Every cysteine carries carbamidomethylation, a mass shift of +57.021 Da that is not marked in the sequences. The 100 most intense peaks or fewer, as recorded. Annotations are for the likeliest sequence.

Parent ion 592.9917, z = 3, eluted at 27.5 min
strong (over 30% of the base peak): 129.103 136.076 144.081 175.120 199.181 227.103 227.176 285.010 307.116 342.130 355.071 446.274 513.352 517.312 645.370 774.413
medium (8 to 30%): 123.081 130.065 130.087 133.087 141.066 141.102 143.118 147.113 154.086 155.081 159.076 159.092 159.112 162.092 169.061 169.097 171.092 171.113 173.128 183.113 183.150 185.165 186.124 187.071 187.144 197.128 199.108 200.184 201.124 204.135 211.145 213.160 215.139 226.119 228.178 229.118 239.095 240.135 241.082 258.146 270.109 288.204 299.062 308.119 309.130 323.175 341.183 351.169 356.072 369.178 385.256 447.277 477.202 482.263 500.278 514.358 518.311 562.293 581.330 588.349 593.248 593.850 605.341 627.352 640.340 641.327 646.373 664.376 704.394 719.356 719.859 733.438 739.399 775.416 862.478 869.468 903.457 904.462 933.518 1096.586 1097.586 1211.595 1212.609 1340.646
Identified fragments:
m/z 147.11: y1 +K
m/z 513.35: y4 +PLR
m/z 733.44: y6 +GY
m/z 862.48: y7 +E
m/z 933.52: y8 +A
m/z 1096.59: y9 +Y
m/z 1340.65: y11 +ED
m/z 719.36: y12^2+ +P
m/z 227.18: b2 +IL
m/z 129.10: y1-18
m/z 130.09: y1-17
m/z 199.18: a2
m/z 342.13: internal PED
m/z 136.08: imm(Y)
m/z 200.18: a2 isotope
m/z 228.18: b2 isotope
m/z 514.36: y4 isotope
m/z 719.86: y12^2+ isotope
m/z 1097.59: y9 isotope
Proposed sequence: ILLPEDYAEGYPLRK
How sure: 99%
PTMs: none; Formula: C83H129N19O24; Monoisotopic mass: 1775.9458 Da; Precursor error: +4.2 ppm; Explained intensity: 28%; Cleavages seen: 9 of 14; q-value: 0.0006; Protein: NADH-quinone oxidoreductase, subunits C and D (nuoCD, A0A0K2G8R0); Position in protein: 132-146; Precursor neutral mass: 1775.953 Da; Order not shown by the fragments: E5-D6, G10-Y11, P12-R14

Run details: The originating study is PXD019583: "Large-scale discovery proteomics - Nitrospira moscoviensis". Sample species: Nitrospira moscoviensis. Enzyme: trypsin. MS/MS acquired on Q Exactive.